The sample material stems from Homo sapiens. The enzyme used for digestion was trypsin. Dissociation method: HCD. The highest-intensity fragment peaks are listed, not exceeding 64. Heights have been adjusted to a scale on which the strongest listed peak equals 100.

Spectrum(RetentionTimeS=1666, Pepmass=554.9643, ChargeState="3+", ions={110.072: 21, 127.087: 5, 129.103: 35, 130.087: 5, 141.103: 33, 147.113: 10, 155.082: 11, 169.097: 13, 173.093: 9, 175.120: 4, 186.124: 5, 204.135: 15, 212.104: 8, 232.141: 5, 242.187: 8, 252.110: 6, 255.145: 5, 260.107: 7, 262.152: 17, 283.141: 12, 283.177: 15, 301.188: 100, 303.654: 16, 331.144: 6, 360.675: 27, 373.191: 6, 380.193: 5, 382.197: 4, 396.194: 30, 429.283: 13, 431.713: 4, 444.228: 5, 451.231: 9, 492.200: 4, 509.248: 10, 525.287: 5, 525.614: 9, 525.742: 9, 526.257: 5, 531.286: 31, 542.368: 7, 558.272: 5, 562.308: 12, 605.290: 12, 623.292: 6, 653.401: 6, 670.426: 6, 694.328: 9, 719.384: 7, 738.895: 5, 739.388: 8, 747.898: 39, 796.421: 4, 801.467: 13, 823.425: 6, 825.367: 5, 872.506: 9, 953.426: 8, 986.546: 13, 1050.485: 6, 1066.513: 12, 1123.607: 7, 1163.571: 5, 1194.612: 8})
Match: APGGASVHNAMQLKPGK
Est. probability: 0.99
Next best: -
Mass error: +2.3 ppm | Matched intensity: 71% | Bonds covered: 14 of 16 | From protein: ADP-ribosylhydrolase ARH1 (ADPRH, P54922) | Protein positions: 98-114 | Species: Homo sapiens
Labelled peaks: 110.072 is Imm-H | 127.087 is internal PG-CO | 129.103 is y1-H2O | 130.087 is y1-NH3 | 141.103 is a2 | 147.113 is y1 | 155.082 is internal PG | 169.097 is b2 | 186.124 is y2-H2O | 204.135 is y2 | 212.104 is internal PGG | 242.187 is internal LK | 252.110 is internal HN | 255.145 is a4 | 260.107 is internal MQ | 283.141 is b4 | 283.177 is y3-H2O | 301.188 is y3 | 331.144 is internal AMQ | 373.191 is internal MQL | 396.194 is b9 2+ | 429.283 is y4 | 431.713 is b10 2+ | 444.228 is internal AMQL | 531.286 is y16 3+ | 542.368 is y5 | 562.308 is y10 2+ | 653.401 is y6-NH3 | 670.426 is y6 | 719.384 is y14 2+ | 738.895 is y15-H2O 2+ | 739.388 is y15-NH3 2+ | 747.898 is y15 2+ | 796.421 is y16 2+ | 801.467 is y7 | 872.506 is y8 | 986.546 is y9 | 1123.607 is y10